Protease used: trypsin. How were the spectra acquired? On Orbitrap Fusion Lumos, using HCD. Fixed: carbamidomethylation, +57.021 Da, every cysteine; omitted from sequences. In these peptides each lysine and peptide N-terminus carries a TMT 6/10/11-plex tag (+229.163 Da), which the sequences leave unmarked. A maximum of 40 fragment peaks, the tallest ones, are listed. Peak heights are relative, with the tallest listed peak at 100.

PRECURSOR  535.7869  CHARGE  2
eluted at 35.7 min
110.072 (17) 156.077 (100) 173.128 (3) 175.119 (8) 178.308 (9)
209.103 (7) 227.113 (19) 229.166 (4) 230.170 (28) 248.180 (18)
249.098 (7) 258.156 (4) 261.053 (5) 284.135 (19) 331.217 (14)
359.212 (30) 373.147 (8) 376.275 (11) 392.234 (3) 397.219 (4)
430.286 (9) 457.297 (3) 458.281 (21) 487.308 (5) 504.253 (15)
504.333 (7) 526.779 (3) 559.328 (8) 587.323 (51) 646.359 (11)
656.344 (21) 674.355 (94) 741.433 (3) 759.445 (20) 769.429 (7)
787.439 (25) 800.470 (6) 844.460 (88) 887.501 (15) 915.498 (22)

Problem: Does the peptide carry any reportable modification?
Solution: No reportable modification.

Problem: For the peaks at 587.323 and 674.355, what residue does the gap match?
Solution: The distance between the peaks is 87.032, which fits the residue mass of serine (S), 87.032.

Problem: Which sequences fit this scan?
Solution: EVESIGAH
ID confidence: 0.99

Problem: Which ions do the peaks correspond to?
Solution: 110.072 immonium H, 156.077 y1, 209.103 y2-H2O, 227.113 y2, 230.170 tag ion, 284.135 y3, 331.217 a1, 359.212 b1, 397.219 y4, 430.286 a2, 458.281 b2, 526.779 p-H2O++, 559.328 a3, 587.323 b3, 646.359 a4, 656.344 b4-H2O, 674.355 b4, 759.445 a5, 769.429 b5-H2O, 787.439 b5, 844.460 b6, 887.501 a7, 915.498 b7